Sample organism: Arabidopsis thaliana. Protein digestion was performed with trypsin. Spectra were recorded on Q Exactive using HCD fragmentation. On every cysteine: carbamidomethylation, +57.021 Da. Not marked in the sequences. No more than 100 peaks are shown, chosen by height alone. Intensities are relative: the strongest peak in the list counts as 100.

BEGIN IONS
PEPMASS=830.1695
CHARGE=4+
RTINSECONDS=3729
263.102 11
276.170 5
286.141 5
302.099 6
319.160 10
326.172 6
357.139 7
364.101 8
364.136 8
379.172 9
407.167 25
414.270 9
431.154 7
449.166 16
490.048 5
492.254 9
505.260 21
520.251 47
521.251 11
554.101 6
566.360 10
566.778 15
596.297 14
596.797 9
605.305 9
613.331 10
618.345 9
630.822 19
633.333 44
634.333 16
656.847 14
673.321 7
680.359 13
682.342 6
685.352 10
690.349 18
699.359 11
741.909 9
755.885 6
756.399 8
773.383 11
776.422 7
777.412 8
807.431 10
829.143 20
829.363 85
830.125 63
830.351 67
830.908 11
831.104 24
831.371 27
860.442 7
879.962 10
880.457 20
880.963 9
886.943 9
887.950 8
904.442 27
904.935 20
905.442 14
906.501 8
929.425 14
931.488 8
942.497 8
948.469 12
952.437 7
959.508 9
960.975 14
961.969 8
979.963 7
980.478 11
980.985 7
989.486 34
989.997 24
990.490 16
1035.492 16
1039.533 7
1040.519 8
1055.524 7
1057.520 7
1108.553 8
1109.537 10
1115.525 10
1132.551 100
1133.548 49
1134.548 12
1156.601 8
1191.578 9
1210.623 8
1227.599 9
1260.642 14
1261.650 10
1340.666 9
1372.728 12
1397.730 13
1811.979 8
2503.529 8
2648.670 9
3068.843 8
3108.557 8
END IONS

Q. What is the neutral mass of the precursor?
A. In daltons, 3316.649, from (m/z − 1.00728) × 4.

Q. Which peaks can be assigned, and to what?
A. 319.160 is y3; 505.260 is y5; 618.345 is y6; 776.422 is y8; 948.469 is y10; 1035.492 is y11; 1132.551 is y12; 566.778 is y12^2; 1260.642 is y13; 630.822 is y13^2; 680.359 is y14^2; 492.254 is y15^3; 773.383 is y16^2; 904.442 is y18^2; 960.975 is y19^2; 989.486 is y20^2; 407.167 is b4; 520.251 is b5; 633.333 is b6; 1039.533 is b9; 1227.599 is b11; 1340.666 is b12; 1397.730 is b13; 699.359 is b13^2; 755.885 is b14^2; 886.943 is b16^2; 979.963 is b18^2; 1115.525 is y12-NH3; 980.478 is y20-H2O^2; 906.501 is b8-H2O; 1108.553 is b10-H2O; 1109.537 is b10-NH3; 605.305 is b11-H2O^2; 690.349 is b13-H2O^2; 379.172 is a4; 263.102 is FD internal; 286.141 is ADV internal; 302.099 is DAD internal; 357.139 is PSGD internal; 449.166 is FDAD internal; 521.251 is b5+i; 634.333 is b6+i; 980.985 is y20-H2O^2+i; 989.997 is y20^2+i; 990.490 is y20^2+2i; 1133.548 is y12+i; 1134.548 is y12+2i; 1261.650 is y13+i

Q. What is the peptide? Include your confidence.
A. [Gln->pyro-Glu]-QASHLLKYDSTLGIFDADVKPSGDSALSVDGK
ID confidence: 99%

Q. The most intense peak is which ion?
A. Peak m/z 1132.551 -> y12: the last 12 residues (PSGDSALSVDGK), charge 1+.

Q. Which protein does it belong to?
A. Glyceraldehyde-3-phosphate dehydrogenase GAPA2, chloroplastic (GAPA2, Q9LPW0), residues 104 to 135; it is shared, with other genes numbering 1.

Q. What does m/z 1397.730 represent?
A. For m/z 1397.730, the assignment is b13: the first 13 residues (QASHLLKYDSTLG), charge 1+.